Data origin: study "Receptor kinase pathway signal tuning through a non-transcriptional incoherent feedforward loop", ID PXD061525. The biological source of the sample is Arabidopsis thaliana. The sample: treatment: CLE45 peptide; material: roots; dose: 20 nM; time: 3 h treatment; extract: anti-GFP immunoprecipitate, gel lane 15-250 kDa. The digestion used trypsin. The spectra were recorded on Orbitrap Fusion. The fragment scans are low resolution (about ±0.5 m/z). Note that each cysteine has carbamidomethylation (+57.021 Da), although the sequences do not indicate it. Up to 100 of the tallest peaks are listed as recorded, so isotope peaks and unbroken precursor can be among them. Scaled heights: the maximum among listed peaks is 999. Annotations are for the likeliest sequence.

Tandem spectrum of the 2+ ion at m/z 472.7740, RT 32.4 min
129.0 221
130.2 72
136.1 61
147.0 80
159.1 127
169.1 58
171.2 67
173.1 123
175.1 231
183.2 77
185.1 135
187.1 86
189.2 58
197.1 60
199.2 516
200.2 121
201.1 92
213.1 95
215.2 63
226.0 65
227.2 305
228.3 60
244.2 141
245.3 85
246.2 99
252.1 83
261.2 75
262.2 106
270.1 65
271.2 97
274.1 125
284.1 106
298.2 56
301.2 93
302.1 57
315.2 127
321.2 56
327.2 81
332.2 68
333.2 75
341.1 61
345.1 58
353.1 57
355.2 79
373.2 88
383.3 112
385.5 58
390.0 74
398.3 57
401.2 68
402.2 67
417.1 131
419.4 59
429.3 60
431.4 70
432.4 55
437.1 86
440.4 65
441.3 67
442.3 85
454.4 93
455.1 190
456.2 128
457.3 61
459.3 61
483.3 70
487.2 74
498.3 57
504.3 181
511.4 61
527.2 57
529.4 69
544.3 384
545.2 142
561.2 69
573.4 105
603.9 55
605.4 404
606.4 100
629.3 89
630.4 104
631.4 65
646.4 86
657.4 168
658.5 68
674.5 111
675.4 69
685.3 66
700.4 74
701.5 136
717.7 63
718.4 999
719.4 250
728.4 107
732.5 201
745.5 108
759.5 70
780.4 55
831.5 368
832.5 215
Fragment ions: 147.0 y1, 262.2 y2, 333.2 y3, 504.3 y5, 605.4 y6, 718.4 y7, 831.5 y8, 227.2 b2, 441.3 b4, 315.2 y3-H2O, 373.2 y4-NH3, 700.4 y7-H2O, 780.4 b8-H2O, 199.2 a2, 606.4 y6 M+1, 719.4 y7 M+1, 832.5 y8 M+1
Candidate: ILLTNGADK
Confidence in the match: 0.99
Modifications: none | Formula: C41H73N11O14 | Monoisotopic mass: 943.5338 Da | Precursor mass error: -0.4 ppm | Bond coverage: 7 of 8 | Order taken from the database: N5-G6